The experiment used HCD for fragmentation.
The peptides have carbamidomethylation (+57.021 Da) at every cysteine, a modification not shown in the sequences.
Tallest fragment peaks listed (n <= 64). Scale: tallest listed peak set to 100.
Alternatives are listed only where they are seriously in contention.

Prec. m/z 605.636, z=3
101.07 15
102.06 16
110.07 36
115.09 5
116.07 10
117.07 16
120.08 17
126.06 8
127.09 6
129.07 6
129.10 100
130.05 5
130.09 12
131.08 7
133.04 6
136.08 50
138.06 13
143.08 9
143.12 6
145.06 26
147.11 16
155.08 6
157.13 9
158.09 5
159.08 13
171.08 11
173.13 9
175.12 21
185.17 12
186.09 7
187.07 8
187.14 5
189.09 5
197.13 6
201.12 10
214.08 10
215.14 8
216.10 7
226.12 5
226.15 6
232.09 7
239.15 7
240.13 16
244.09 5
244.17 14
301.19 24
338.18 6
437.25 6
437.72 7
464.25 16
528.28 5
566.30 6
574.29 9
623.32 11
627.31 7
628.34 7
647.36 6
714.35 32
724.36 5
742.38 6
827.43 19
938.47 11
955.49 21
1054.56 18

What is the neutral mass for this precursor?
1813.886 Da = 3 × (m/z − 1.00728).

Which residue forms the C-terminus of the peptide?
K = lysine.

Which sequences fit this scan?
SGSTGDQKVQISYYGPK (confidence 99%)

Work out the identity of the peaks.
101.07 is Q immonium, 117.07 is a2, 129.10 is y1-H2O, 130.09 is y1-NH3, 136.08 is Y immonium, 145.06 is b2, 147.11 is y1, 214.08 is b3-H2O, 226.15 is y2-H2O, 232.09 is b3, 244.17 is y2, 301.19 is y3, 464.25 is y4, 627.31 is y5, 714.35 is y6, 827.43 is y7, 938.47 is y8-NH3, 955.49 is y8, 1054.56 is y9

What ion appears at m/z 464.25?
m/z 464.25 corresponds to y4, i.e. the last 4 residues (YGPK), charge 1+.

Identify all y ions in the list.
y1, y2, y3, y4, y5, y6, y7, y8 and y9.

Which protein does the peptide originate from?
Protein-arginine deiminase type-4 (PADI4, Q9UM07), residues 84 to 100.

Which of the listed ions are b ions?
b2 and b3.